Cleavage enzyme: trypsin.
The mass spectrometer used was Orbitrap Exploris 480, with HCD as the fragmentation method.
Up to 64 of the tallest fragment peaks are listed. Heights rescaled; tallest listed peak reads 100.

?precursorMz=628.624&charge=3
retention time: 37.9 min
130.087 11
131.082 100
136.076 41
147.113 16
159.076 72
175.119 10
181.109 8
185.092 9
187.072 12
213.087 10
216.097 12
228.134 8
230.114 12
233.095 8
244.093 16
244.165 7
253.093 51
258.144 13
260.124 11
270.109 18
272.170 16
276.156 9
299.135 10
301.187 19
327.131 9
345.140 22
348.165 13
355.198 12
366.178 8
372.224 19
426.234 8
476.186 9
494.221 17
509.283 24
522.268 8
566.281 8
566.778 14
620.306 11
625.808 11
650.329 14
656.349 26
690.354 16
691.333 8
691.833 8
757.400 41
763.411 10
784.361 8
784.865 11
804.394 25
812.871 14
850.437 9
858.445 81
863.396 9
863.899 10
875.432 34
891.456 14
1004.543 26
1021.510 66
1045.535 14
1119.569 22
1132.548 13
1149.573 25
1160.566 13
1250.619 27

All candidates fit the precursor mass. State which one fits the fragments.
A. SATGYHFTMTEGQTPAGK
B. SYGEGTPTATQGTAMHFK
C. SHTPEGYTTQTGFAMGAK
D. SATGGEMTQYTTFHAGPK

Which one? D, SATGGEMTQYTTFHAGPK. Matched b and y ions stand at 7 for A, 1 for B, 1 for C and 18 for D.

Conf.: 99%
Peak labels:
a2 131.082
y8 858.445
b2 159.076
y9 1021.510
y7 757.400
imm(Y) 136.076
y11 1250.619
y6 656.349
y10 1149.573
y5 509.283
int(TGGE) 345.140
y3 301.187
y4 372.224
int(TQYT) 494.221
int(GGE) 244.093
y1 147.113
y15^2+ 812.871
y10-NH3^2+ 566.778
y10-NH3 1132.548
y4-NH3 355.198
int(TGG) 216.097
int(GE) 187.072
int(TQ) 230.114
y11^2+ 625.808
y14^2+ iso1 784.865
y1-NH3 130.087
b3 260.124
y16^2+ iso1 863.899
b4-H2O 299.135
y16^2+ 863.396
int(MT) 233.095
y12^2+ iso1 691.833
y14^2+ 784.361
y12^2+ 691.333
y10-H2O^2+ 566.281
y2 244.165